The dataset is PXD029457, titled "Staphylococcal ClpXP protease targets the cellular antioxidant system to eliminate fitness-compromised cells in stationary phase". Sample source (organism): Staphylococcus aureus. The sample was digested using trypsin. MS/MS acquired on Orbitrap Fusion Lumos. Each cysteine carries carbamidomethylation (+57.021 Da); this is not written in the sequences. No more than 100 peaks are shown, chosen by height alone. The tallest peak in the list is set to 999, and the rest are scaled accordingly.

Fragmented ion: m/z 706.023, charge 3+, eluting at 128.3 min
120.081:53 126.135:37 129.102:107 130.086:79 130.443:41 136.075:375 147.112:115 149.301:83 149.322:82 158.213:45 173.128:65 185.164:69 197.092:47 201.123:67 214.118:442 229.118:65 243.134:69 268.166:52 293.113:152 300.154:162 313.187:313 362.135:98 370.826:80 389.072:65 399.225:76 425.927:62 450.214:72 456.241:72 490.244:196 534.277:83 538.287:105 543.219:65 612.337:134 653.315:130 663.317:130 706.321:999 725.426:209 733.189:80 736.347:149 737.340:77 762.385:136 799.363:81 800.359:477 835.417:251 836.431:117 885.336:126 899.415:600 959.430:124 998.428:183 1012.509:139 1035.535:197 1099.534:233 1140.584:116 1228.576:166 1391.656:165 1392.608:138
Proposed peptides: {"VNVIEGIYESLVM[Oxidation]DEYVK": "99%"}
PTMs: oxidation on M13
Chemical formula: C95H150N20O32S
Matched intensity: 60%
Order not shown by the fragments: V1-N2, I4-G6, E15-V17
Peak assignments: 129.10 is y1-H2O+, 130.09 is y1-NH3+, 136.08 is immonium Y, 147.11 is y1+, 173.13 is internal SL-CO, 197.09 is b2-NH3+, 201.12 is internal SL, 214.12 is b2+, 243.13 is internal IE, 293.11 is internal YE, 300.15 is internal IEG, 313.19 is b3+, 362.14 is internal VM[Oxidation]D, 399.23 is internal VIEG, 450.21 is y7++, 538.29 is y4+, 612.34 is b6+, 653.32 is y5+, 725.43 is b7+, 736.35 is y6-CH4SO+, 800.36 is y6+, 835.42 is y7-CH4SO+, 899.42 is y7+, 1012.51 is y8+, 1035.54 is y9-CH4SO+, 1099.53 is y9+, 1228.58 is y10+, 1391.66 is y11+